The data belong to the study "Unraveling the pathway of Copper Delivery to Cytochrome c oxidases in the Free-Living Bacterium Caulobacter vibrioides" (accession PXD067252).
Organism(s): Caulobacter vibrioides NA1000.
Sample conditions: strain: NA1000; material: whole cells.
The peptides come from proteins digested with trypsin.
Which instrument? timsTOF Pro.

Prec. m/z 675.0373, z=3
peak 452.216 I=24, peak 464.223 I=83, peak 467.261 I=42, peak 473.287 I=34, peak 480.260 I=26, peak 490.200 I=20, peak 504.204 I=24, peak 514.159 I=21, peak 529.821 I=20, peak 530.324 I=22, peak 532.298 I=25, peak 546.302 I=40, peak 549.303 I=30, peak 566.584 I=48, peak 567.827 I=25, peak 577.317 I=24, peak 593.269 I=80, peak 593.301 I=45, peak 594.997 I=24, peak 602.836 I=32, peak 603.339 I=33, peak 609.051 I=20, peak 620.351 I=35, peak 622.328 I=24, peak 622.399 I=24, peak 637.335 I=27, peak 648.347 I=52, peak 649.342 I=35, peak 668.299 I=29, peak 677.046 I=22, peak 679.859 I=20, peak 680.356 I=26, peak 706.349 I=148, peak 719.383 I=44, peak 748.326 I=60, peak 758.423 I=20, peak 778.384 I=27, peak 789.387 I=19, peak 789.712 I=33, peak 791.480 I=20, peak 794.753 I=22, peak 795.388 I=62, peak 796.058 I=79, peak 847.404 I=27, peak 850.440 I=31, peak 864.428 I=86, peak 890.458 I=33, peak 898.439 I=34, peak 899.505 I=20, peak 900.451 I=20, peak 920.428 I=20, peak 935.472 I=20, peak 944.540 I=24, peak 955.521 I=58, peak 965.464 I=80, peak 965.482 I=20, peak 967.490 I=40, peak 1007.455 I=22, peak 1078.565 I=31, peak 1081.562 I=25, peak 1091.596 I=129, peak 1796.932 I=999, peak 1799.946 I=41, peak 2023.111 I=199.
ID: IIPDKVHAAITSAIEGMTR
ID confidence: secure
Modifications: none
Elemental formula: C88H151N25O27S
Error: -1.5 ppm
Share of listed intensity explained: 56%
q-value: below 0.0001
From protein: EcsC family protein (CCNA_01786, A0A0H3CAB3)
Precursor neutral mass: 2022.090 Da
Residues the ladder does not order: D4-A9, S12-A13, G16-R19
Identified fragments: 1796.932 = y17, 2023.111 = p, 706.349 = y6, 864.428 = y8, 464.223 = y4, 593.269 = y5, 965.464 = y9, 955.521 = y18^2+, 648.347 = int PDKVHA, 473.287 = b9^2+, 890.458 = y17-NH3^2+, 850.440 = y16^2+, 1078.565 = y10, 847.404 = y8-NH3, 530.324 = b10^2+ 13C, 529.821 = b10^2+